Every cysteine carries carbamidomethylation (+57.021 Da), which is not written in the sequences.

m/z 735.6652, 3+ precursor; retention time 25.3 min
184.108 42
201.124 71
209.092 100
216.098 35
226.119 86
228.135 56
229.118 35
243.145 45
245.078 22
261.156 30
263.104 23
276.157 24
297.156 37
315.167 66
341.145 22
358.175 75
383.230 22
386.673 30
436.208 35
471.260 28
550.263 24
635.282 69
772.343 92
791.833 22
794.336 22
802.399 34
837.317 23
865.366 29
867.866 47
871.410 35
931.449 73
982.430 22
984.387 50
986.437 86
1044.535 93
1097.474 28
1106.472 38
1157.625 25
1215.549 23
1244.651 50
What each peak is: 201.12 -> internal DI-CO, 226.12 -> b2-NH3, 229.12 -> internal DI, 243.15 -> b2, 245.08 -> internal DE, 263.10 -> internal FD, 276.16 -> y2, 341.15 -> b3-NH3, 358.18 -> b3, 386.67 -> y6++, 436.21 -> y7++, 471.26 -> b4, 550.26 -> y9++, 635.28 -> y5, 772.34 -> y6, 794.34 -> y13++, 867.87 -> y14++, 871.41 -> y7, 986.44 -> y8, 1106.47 -> b9
Ranking:
* NKDIFDEEDIDVHNNMEK 99%
Modifications: none
Monoisotopic mass: 2203.9692 Da
Mass error: +2.1 ppm
Intensity explained: 51%
Backbone bonds with an ion: 10 of 17
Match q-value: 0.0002
Precursor neutral mass: 2203.974 Da
Residues whose order the peaks leave open: N1-K2, D6-D9, N14-M16, E17-K18

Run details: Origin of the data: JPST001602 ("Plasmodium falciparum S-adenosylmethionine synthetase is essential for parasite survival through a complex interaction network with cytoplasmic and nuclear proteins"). The sample: organism: Plasmodium falciparum; strain: NF54; extract: streptavidin pull-down of biotinylated proteins; method: nanoLC-MS/MS Orbitrap Exploris 480 DDA positive mode. Digest: trypsin. Fragmentation by HCD.